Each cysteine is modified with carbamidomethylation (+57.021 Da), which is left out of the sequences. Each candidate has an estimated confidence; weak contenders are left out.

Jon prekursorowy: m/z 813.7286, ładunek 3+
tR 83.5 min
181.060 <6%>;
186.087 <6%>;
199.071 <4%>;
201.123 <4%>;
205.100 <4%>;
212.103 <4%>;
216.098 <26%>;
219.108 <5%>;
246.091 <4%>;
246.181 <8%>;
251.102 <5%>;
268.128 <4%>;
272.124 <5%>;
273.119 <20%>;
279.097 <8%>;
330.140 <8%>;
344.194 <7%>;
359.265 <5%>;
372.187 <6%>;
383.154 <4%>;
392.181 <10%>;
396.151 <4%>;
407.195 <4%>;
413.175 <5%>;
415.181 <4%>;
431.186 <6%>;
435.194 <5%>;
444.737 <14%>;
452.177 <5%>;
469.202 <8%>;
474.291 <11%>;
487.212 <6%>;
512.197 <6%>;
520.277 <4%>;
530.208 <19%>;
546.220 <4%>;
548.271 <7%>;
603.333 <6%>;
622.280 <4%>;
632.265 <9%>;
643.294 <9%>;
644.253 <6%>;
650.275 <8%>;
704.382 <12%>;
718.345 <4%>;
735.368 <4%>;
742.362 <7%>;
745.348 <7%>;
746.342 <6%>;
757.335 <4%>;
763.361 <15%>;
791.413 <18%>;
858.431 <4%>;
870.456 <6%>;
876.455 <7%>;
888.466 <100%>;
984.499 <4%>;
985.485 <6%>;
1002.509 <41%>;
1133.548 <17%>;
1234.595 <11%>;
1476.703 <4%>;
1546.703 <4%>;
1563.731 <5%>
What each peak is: 246.181 [y2], 359.265 [y3], 474.291 [y4], 603.333 [y5], 704.382 [y6], 791.413 [y7], 888.466 [y8], 444.737 [y8^2], 1002.509 [y9], 1133.548 [y10], 1234.595 [y11], 1476.703 [y14], 1563.731 [y15], 216.098 [b2], 273.119 [b3], 372.187 [b4], 487.212 [b5], 650.275 [b6], 763.361 [b7], 870.456 [y8-H2O], 984.499 [y9-H2O], 985.485 [y9-NH3], 1546.703 [y15-NH3], 199.071 [b2-NH3], 469.202 [b5-H2O], 632.265 [b6-H2O], 745.348 [b7-H2O], 746.342 [b7-NH3], 858.431 [b8-H2O], 344.194 [a4], 622.280 [a6], 735.368 [a7], 186.087 [internal QG], 201.123 [internal IS], 212.103 [internal NP], 246.091 [internal MN], 251.102 [internal DY-CO], 272.124 [internal GVD], 279.097 [internal DY], 330.140 [internal SGGQ], 392.181 [internal DYI], 415.181 [internal PSTE], 530.208 [internal PSTED], 643.294 [internal PSTEDI]
Proposed peptides:
- SQGVDYIISGGQTMNPSTEDIVK, probability 0.99
Modifications: none
Theoretical neutral mass: 2438.1635 Da
Error: +0.2 ppm
Share of listed intensity explained: 83%
Cleavages seen: 18 of 22
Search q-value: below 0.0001
Protein match: DAK2 domain-containing protein (IGS65_006665, A0AAX1K0X4)
Taxon: Streptococcus mutans
Observed mass: 2438.164 Da
Order taken from the database: S1-Q2, G10-Q12, V22-K23

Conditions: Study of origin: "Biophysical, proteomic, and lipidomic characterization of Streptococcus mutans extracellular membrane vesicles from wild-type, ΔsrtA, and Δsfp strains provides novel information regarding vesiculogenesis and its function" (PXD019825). Sampled organism(s): Streptococcus mutans serotype C. The sample: material: cytoplasmic membrane; medium: Terleckyj defined medium; genotype: wild type. Protease: trypsin. Instrument used: Q Exactive HF.